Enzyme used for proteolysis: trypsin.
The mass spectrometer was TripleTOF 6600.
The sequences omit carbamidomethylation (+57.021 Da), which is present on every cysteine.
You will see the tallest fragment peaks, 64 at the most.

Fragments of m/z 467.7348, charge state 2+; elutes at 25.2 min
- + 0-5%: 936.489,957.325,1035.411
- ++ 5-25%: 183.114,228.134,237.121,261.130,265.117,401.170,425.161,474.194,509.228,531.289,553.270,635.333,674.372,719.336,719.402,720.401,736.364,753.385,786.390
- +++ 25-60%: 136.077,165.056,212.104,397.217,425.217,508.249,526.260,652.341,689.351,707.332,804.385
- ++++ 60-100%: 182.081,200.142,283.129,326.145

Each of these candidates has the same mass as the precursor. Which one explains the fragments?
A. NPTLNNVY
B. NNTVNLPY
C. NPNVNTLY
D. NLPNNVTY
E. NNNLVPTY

It is D, NLPNNVTY. Counting the matched b and y ions gives 4 for A, 2 for B, 5 for C, 7 for D and 4 for E.

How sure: near certain
Fragment ions:
m/z 136.077: imm Y
m/z 182.081: y1
m/z 200.142: a2
m/z 212.104: internal-PN
m/z 228.134: b2
m/z 265.117: y2-H2O
m/z 283.129: y2
m/z 326.145: internal-PNN
m/z 526.260: internal-PNNVT
m/z 553.270: b5
m/z 652.341: b6
m/z 707.332: y6
m/z 736.364: b7-NH3
m/z 753.385: b7